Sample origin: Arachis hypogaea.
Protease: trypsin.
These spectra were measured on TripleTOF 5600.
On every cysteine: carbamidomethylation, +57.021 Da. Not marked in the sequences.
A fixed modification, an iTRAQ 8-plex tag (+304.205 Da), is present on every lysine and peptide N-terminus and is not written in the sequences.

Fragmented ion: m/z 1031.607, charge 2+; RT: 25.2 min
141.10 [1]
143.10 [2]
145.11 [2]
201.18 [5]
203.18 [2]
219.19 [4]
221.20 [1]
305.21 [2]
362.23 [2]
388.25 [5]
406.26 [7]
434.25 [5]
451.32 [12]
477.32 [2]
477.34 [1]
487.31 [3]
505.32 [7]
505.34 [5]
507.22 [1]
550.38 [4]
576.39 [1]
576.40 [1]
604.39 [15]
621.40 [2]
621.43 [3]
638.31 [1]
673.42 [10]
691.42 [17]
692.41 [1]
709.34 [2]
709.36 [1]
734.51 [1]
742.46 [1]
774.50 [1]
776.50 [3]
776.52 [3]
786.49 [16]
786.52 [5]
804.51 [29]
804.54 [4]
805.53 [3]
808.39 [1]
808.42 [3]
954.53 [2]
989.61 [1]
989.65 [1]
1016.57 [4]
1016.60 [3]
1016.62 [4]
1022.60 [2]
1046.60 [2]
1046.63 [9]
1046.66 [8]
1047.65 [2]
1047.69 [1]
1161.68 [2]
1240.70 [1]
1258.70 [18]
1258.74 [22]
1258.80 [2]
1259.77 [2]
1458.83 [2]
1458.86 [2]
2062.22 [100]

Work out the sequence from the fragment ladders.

With m/z 1031.607 and charge 2+, the precursor has a neutral mass of 2061.199 Da.

y ions read from the C-terminal end; the starting point is water plus a proton (19.018):
y1 451.32: +432.30 = K(+304.21)
y2 550.38: +99.06 = V
y3 621.43: +71.05 = A
y4 734.51: +113.08 = L/I
y5 805.53: +71.02 = A
y? 1161.68: +356.15 = an unresolved gap
y? 1258.74: +97.06 = P
y? 1458.86: +200.12 = maybe L/I + S, or T + V; order not shown
Final y -> MH+: 603.35 = an unresolved gap

The b ladder begins at 1.007 (a proton) and is read from the N-terminus:
b1 406.26: +405.25 = T with the terminal +304.21
b2 505.34: +99.08 = V
b3 604.39: +99.05 = V
b4 691.42: +87.03 = S
b5 804.51: +113.09 = L/I
b7 1016.60: +212.09 = maybe D + P; order not shown

The complement of y 1161.68 lies 115.07 from b 1016.60: an unresolved gap
The complement of y 805.53 lies 241.08 from b 1016.60: an unresolved gap

Reading, N- to C-terminus: TVVSLP[115.07][241.08]ALAVK (unresolved stretches are given as masses). Read L as L or I.

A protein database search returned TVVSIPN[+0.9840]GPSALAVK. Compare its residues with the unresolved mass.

115.07 Da is N[+0.9840], whose residues add up to 115.027.
241.08 Da is GPS, whose residues add up to 241.106.
Peptide mass: 2061.230 Da (calculated).

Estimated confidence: firm
Peak assignments:
406.26	b1+
451.32	y1+
477.34	a2+
487.31	b2-H2O+
505.34	b2+
550.38	y2+
576.40	a3+
604.39	b3+
621.43	y3+
673.42	b4-H2O+
691.42	b4+
734.51	y4+
776.52	a5+
786.49	b5-H2O+
804.51	b5+
805.53	y5+
989.65	y7+
1016.60	b7+
1022.60	p-H2O++
1046.66	y8+
1161.68	y9+
1240.70	y10-H2O+
1258.74	y10+
1458.86	y12+